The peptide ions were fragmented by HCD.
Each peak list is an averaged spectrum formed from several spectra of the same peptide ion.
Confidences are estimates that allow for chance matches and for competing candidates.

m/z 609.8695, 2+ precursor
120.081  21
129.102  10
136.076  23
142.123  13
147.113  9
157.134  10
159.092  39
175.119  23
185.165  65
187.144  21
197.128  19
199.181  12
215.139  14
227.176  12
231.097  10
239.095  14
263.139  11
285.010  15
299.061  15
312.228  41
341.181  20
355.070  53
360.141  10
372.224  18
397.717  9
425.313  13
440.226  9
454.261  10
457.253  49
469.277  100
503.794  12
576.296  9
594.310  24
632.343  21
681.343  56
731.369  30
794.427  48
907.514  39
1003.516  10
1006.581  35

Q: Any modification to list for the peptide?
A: No modifications to list.

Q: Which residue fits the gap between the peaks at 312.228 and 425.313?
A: A residue mass of 113.084, that of leucine or isoleucine (L/I), matches the observed gap of 113.085.

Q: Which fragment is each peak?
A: 175.12 = y1 | 457.25 = y4 | 594.31 = y5 | 681.34 = y6 | 794.43 = y7 | 397.72 = y7 2+ | 907.51 = y8 | 454.26 = y8 2+ | 1006.58 = y9 | 503.79 = y9 2+ | 312.23 = b3 | 425.31 = b4 | 440.23 = y4-NH3 | 185.17 = a2 | 199.18 = int LL-CO | 227.18 = int LL

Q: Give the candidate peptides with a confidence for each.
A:
1. VIVLLSHPANR (confidence 99%)

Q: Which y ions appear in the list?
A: y1, y4, y5, y6, y7, y8 and y9.